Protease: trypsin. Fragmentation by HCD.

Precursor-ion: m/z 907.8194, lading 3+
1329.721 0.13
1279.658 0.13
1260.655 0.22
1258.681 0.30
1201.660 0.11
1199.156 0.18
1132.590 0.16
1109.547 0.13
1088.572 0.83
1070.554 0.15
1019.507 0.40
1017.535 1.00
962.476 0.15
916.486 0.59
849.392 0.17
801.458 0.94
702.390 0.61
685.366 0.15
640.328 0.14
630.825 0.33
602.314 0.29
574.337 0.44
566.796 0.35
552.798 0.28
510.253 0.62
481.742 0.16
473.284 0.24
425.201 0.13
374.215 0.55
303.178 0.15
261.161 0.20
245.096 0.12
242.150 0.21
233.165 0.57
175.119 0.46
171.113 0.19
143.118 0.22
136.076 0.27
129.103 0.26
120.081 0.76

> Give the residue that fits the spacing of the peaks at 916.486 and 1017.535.
The spacing comes out at 101.049. That corresponds to threonine (T), residue mass 101.048.

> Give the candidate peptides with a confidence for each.
IFPM[+15.9949]GDRLYIGLAGLATDVQTVAQR
Confidence: very high
Close rivals: none

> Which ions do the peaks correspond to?
m/z 1017.54: y9
m/z 801.46: y7
m/z 1088.57: y10
m/z 120.08: imm. F
m/z 702.39: y6
m/z 916.49: y8
m/z 233.17: a2
m/z 374.22: y3
m/z 175.12: y1
m/z 574.34: y5
m/z 1258.68: y12
m/z 136.08: imm. Y
m/z 473.28: y4
m/z 143.12: internal IG-CO
m/z 242.15: internal GLA
m/z 261.16: b2
m/z 171.11: internal IG
m/z 303.18: y2
m/z 1070.55: y10-H2O
m/z 685.37: y6-NH3
m/z 640.33: b11++
m/z 1109.55: b9
m/z 1329.72: y13
m/z 1279.66: b11
m/z 245.10: internal PM[+15.9949]
m/z 1201.66: y11

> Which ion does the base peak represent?
The ion y9 accounts for m/z 1017.535: the last 9 residues (TDVQTVAQR), charge 1+.